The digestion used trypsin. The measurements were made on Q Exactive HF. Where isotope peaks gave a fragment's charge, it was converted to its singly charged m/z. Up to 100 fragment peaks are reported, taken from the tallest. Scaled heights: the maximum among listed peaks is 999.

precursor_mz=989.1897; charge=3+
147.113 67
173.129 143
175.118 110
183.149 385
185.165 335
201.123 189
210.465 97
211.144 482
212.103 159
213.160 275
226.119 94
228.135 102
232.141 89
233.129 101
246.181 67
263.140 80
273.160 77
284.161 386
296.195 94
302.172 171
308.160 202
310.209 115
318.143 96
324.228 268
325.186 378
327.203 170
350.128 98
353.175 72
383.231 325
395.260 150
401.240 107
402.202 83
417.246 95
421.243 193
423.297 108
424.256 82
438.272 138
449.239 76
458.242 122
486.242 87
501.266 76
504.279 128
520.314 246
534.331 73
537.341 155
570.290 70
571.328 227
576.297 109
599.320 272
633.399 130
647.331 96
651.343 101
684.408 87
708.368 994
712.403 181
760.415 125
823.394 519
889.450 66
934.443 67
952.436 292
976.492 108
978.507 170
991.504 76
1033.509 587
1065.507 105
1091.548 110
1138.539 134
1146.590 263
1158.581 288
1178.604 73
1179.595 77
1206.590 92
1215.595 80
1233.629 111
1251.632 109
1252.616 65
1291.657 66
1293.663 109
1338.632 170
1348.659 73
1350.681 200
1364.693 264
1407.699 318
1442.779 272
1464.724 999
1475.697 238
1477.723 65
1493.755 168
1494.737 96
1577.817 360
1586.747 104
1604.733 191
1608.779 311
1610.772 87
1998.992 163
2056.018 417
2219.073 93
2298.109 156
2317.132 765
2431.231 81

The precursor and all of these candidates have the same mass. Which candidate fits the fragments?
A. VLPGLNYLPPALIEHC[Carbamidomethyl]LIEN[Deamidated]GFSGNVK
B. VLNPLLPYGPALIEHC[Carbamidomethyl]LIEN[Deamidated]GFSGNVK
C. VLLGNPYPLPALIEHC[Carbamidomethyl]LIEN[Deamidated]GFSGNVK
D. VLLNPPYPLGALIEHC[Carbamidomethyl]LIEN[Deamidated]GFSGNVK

Option B: VLNPLLPYGPALIEHC[Carbamidomethyl]LIEN[Deamidated]GFSGNVK.

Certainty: 99%
Peak annotations:
147.113 y1
185.165 a2
213.160 b2
226.119 int. GPA
246.181 y2
318.143 int. PYG
324.228 int. PLL
325.186 int. LNP
327.203 b3
417.246 y4
424.256 b4
438.272 int. LNPL
504.279 y5
520.314 b5-NH3
537.341 b5
599.320 int. PYGPAL
633.399 b6-NH3
651.343 y6
708.368 y7
823.394 y8
952.436 y9
1158.581 y21^2+
1178.604 y11
1206.590 y22-NH3^2+
1338.632 y12
1475.697 y13
1604.733 y14
1998.992 y18
2056.018 y19
2219.073 y20
2298.109 y21-H2O